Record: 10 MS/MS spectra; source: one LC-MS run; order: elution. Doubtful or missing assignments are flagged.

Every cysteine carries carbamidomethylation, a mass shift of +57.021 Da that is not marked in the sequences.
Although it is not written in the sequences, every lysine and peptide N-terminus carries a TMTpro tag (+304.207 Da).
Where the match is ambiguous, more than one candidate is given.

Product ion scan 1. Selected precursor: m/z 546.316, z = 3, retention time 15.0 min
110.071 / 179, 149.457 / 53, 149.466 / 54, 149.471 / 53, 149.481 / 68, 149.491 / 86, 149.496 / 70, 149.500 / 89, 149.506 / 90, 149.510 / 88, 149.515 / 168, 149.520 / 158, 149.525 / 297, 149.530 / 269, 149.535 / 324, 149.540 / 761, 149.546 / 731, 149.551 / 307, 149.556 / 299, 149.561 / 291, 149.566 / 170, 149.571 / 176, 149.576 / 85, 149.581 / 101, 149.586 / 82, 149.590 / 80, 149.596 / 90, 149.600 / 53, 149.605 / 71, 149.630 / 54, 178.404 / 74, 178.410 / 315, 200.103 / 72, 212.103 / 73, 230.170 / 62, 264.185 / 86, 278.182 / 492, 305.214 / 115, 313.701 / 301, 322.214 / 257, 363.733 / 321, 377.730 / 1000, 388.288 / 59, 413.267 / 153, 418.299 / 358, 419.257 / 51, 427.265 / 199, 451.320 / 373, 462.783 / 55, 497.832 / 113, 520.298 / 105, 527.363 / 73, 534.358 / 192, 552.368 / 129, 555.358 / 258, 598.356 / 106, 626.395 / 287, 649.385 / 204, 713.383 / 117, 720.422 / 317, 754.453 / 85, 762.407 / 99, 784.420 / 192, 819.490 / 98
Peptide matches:
#1 LHAQVADM[+15.9949]K (confidence 0.99)
Ions assigned: Imm-H at 110.071; b2^2 at 278.182; cleaved tag at 305.214; b3^2 at 313.701; b4^2 at 377.730; b1 at 418.299; b5^2 at 427.265; y1 at 451.320; b6^2 at 462.783; b7^2 at 520.298; a2 at 527.363; y2-CH4SO at 534.358; b2 at 555.358; y2 at 598.356; b3 at 626.395; y3-CH4SO at 649.385; y3 at 713.383; y4-CH4SO at 720.422; b4 at 754.453; y4 at 784.420; y5-CH4SO at 819.490

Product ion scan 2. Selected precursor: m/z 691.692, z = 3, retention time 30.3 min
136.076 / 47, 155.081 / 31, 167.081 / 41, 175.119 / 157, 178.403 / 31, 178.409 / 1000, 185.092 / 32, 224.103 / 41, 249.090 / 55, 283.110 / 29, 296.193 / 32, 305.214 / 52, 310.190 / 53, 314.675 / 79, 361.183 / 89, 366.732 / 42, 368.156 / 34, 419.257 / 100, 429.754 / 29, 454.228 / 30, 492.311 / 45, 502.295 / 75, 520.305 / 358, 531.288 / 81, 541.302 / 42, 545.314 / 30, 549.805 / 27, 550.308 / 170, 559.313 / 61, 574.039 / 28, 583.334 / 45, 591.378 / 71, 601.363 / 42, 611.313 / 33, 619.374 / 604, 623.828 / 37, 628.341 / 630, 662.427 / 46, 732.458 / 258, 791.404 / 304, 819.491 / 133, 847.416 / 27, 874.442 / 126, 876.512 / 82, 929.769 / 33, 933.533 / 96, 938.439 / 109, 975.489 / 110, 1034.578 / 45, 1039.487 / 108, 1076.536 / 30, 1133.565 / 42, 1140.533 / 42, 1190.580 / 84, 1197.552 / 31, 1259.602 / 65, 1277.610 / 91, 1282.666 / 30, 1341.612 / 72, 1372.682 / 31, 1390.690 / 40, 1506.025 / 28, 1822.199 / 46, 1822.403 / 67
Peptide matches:
#1 NTVLSGGTTM[+15.9949]YPGIADR (confidence 0.99)
Ions assigned: Imm-Y at 136.076; int. PG at 155.081; y1 at 175.119; int. TM[+15.9949] at 249.090; cleaved tag at 305.214; y6^2 at 314.675; y3 at 361.183; b1 at 419.257; int. PGIAD at 454.228; a2 at 492.311; b2-H2O at 502.295; b2 at 520.305; y5 at 531.288; a3 at 591.378; b3-H2O at 601.363; y6-NH3 at 611.313; b3 at 619.374; y6 at 628.341; b4 at 732.458; y7 at 791.404; b5 at 819.491; y8-CH4SO at 874.442; b6 at 876.512; b7 at 933.533; y8 at 938.439; y9-CH4SO at 975.489; b8 at 1034.578; y9 at 1039.487; y10-CH4SO at 1076.536; y11-CH4SO at 1133.565; y10 at 1140.533; y12-CH4SO at 1190.580; y11 at 1197.552; y13-CH4SO at 1277.610; b10 at 1282.666; y13 at 1341.612; y14-CH4SO at 1390.690

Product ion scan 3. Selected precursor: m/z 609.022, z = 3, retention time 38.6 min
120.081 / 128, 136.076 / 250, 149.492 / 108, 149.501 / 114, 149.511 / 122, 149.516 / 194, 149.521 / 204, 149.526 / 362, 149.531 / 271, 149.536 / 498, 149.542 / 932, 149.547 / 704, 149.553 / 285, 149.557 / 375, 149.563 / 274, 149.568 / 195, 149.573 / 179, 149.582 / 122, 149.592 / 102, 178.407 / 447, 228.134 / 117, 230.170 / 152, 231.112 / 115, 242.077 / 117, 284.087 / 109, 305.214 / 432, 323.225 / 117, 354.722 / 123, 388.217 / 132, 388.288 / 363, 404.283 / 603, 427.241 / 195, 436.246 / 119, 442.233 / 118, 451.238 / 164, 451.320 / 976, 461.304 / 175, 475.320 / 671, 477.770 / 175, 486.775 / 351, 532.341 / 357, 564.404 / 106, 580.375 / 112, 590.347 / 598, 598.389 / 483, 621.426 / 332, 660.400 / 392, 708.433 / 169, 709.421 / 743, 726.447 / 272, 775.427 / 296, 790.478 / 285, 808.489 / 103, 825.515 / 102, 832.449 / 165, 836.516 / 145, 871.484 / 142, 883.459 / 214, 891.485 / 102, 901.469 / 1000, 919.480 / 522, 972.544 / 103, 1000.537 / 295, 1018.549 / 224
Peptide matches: no confident match

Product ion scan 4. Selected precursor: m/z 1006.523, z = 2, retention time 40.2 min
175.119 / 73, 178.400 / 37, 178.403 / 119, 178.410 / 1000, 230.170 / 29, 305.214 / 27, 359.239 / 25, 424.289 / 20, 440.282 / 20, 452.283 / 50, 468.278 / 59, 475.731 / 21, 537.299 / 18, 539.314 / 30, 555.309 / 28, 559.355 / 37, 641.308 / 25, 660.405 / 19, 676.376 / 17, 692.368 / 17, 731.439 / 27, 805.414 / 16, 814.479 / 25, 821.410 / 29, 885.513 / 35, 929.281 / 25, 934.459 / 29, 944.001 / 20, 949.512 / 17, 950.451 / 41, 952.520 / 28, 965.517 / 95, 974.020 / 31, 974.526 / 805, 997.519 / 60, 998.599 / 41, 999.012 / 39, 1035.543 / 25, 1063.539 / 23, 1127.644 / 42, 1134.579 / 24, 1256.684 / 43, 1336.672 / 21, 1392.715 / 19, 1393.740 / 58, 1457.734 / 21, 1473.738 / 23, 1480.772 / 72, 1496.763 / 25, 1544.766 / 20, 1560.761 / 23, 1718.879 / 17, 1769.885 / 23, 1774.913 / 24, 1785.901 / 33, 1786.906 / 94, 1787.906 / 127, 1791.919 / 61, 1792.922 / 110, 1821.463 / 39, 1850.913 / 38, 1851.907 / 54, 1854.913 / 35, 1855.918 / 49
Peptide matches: no reliable match

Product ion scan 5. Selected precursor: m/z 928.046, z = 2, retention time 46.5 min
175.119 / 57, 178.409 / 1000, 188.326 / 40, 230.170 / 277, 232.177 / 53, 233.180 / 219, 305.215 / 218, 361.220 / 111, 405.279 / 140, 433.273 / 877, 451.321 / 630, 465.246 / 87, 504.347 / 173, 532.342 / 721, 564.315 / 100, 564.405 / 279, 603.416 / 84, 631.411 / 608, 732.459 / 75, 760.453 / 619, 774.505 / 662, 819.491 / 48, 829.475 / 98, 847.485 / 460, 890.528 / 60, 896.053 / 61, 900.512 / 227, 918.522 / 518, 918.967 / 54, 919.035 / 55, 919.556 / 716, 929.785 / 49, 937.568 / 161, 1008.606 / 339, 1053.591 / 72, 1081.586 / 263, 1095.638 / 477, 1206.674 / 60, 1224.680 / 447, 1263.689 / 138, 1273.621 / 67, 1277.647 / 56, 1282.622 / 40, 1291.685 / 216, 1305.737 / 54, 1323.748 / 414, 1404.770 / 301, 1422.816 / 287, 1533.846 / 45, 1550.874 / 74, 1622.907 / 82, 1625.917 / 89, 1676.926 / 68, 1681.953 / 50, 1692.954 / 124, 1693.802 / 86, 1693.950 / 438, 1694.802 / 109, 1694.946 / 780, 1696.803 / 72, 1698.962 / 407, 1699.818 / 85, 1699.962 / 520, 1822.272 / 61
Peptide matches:
#1 QVVESAYE[-18.0106]VIK (confidence 0.90)
Ions assigned: cleaved tag at 305.215; a1 at 405.279; b1 at 433.273; y1 at 451.321; a2 at 504.347; b2 at 532.342; y2 at 564.405; a3 at 603.416; b3 at 631.411; a4 at 732.459; b4 at 760.453; y4 at 774.505; a5 at 819.491; b5-H2O at 829.475; b5 at 847.485; a6 at 890.528; b6-H2O at 900.512; b6 at 918.522; precursor-H2O^2 at 919.035; y5-H2O at 919.556; y5 at 937.568; y6 at 1008.606; a7 at 1053.591; b7 at 1081.586; y7 at 1095.638; y8-H2O at 1206.674; y8 at 1224.680; a9 at 1263.689; b9 at 1291.685; y9-H2O at 1305.737; y9 at 1323.748; b10 at 1404.770; y10 at 1422.816

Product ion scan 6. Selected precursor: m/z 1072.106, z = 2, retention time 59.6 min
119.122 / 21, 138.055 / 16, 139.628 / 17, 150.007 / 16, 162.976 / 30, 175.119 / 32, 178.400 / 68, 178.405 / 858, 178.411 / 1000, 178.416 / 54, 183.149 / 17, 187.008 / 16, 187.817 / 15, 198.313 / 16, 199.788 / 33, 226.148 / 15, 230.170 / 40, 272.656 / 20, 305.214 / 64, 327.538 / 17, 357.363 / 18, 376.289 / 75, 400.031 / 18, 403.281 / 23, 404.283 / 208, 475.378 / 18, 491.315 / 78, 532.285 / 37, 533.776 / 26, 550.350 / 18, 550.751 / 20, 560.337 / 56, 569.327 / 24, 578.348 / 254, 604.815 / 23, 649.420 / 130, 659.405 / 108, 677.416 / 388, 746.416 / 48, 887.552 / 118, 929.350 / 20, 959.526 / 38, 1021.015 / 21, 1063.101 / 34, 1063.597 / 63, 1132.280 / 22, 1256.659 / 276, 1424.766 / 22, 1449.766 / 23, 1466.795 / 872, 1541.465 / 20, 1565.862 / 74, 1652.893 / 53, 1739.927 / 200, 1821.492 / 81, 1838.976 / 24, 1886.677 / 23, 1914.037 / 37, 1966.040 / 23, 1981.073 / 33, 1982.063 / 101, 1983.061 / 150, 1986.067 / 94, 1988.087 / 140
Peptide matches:
#1 VSSVPLPAENVTITAGQR (confidence 0.99)
Ions assigned: y1 at 175.119; cleaved tag at 305.214; a1 at 376.289; b1 at 404.283; b2 at 491.315; y5 at 532.285; a3 at 550.350; b3-H2O at 560.337; b3 at 578.348; a4 at 649.420; b4-H2O at 659.405; b4 at 677.416; y7 at 746.416; b6 at 887.552; y9 at 959.526; precursor-H2O^2 at 1063.101; precursor-NH3^2 at 1063.597; y12 at 1256.659; y14-NH3 at 1449.766; y14 at 1466.795; y15 at 1565.862; y16 at 1652.893; y17 at 1739.927

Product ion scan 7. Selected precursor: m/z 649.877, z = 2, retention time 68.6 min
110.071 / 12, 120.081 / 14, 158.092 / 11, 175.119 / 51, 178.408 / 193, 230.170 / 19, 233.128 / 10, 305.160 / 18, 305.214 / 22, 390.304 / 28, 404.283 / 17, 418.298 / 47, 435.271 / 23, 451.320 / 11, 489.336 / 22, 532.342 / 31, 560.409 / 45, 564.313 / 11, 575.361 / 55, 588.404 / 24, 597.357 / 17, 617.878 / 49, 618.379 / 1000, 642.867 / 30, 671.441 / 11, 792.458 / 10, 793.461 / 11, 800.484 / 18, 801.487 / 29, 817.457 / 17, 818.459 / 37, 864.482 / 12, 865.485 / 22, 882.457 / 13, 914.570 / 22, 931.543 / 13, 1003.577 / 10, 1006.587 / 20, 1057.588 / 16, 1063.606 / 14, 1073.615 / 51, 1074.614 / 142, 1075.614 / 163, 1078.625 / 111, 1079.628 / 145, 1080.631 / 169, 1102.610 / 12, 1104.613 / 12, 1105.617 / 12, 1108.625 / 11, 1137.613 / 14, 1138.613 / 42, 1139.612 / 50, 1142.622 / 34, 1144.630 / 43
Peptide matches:
#1 IAVM[+15.9949]ELFR (confidence 0.85)
Ions assigned: Imm-F at 120.081; y1-NH3 at 158.092; y1 at 175.119; y2-NH3 at 305.160; cleaved tag at 305.214; a1 at 390.304; b1 at 418.298; y3 at 435.271; b2 at 489.336; a3 at 560.409; y4 at 564.313; b3 at 588.404; precursor-CH4SO^2 at 617.878; b4-CH4SO at 671.441; b5-CH4SO at 800.484; y7-CH4SO at 817.457; b5 at 864.482

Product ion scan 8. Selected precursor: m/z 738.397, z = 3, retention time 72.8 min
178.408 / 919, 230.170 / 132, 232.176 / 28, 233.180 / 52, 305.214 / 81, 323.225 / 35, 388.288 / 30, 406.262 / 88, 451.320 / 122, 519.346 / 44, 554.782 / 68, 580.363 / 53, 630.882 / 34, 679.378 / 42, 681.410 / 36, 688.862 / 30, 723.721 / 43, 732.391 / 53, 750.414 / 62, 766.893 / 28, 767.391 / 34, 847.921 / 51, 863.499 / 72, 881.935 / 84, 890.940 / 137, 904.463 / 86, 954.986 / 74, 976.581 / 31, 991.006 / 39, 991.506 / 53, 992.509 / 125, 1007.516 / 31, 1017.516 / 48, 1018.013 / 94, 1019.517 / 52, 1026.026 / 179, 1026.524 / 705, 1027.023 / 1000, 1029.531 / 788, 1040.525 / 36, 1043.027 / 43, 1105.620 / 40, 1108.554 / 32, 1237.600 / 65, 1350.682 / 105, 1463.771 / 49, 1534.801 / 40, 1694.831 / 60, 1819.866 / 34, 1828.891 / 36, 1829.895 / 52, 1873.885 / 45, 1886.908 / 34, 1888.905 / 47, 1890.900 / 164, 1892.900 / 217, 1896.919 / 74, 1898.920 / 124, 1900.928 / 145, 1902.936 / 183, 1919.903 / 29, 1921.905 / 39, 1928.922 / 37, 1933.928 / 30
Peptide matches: no peptide assigned

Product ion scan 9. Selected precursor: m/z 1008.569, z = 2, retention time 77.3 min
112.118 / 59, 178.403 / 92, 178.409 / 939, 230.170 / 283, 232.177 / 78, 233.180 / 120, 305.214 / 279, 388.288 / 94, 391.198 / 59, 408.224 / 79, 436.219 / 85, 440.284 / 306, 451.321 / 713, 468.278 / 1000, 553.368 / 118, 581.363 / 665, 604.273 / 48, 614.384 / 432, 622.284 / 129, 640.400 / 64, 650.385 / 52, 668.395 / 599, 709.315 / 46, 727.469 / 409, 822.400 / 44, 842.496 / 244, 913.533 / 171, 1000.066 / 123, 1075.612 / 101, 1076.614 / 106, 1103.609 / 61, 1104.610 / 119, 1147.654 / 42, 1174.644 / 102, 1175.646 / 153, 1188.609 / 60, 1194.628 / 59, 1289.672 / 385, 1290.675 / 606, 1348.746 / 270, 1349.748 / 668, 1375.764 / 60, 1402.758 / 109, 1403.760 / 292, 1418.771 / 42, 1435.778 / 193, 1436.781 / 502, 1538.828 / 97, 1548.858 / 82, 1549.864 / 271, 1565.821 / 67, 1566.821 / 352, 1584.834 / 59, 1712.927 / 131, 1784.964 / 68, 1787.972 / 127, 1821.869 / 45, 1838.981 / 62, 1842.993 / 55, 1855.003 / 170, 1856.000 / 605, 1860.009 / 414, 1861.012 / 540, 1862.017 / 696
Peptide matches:
#1 YISPD[-18.0106]QLADLYK (confidence 0.85)
Ions assigned: cleaved tag at 305.214; int. PD[-18.0106]QL at 436.219; a1 at 440.284; y1 at 451.321; b1 at 468.278; a2 at 553.368; b2 at 581.363; y2 at 614.384; int. PD[-18.0106]QLAD at 622.284; a3 at 640.400; b3-H2O at 650.385; b3 at 668.395; y3 at 727.469; y4 at 842.496; y5 at 913.533; precursor-NH3^2 at 1000.066; a7 at 1075.612; a7 iso1 at 1076.614; b7 at 1103.609; b8 at 1174.644; b9 at 1289.672; b9 iso1 at 1290.675; y9 at 1348.746; b10 at 1402.758; y10 at 1435.778; y11 at 1548.858; b11 at 1565.821

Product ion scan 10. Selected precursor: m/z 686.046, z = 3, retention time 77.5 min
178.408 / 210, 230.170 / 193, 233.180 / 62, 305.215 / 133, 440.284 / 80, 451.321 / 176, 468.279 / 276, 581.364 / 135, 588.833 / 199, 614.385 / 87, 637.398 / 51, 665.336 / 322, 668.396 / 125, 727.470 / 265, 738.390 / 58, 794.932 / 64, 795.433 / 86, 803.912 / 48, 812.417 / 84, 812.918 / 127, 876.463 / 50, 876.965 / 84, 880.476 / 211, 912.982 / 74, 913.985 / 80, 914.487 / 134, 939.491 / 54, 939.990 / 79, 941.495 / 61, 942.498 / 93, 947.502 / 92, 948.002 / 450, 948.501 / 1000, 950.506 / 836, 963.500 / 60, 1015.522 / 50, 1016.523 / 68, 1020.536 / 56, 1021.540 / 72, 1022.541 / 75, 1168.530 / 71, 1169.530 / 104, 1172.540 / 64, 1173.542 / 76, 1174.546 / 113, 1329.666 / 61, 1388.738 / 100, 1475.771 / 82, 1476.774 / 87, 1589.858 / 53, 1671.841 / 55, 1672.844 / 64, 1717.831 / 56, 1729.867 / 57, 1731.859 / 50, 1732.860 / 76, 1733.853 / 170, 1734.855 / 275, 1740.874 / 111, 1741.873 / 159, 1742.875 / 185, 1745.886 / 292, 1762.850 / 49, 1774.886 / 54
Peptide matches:
#1 YISPDQLADLYK + a sodium ion in place of a proton (+21.982 Da) (site open) (confidence 0.90)
Ions assigned: cleaved tag at 305.215; a1 at 440.284; y1 at 451.321; b1 at 468.279; b2 at 581.364; y7^2 at 588.833; y2 at 614.385; b3 at 668.396; y3 at 727.470; y10^2 at 738.390; y11^2 at 794.932; y11^2 iso1 at 795.433; b5 at 880.476; b9 at 1329.666; y9 at 1388.738; y10 at 1475.771; y10 iso1 at 1476.774

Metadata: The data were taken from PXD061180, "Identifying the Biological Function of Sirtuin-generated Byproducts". Sampled organism(s): Homo sapiens. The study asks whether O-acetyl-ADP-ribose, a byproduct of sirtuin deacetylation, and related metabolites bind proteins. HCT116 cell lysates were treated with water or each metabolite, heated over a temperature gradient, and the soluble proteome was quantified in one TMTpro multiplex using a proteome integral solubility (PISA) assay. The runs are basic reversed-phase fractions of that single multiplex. Experimental condition: strain: HCT116; material: cell lysate; extract: soluble fraction after 48-58 °C heat gradient; multiplexed treatments: water control, O-acetyl-ADP-ribose, ADP-ribose, nicotinamide, NAD, AMP (1 mM each). Peptides were generated by digestion with trypsin. Which instrument and fragmentation? Orbitrap Fusion Lumos and HCD.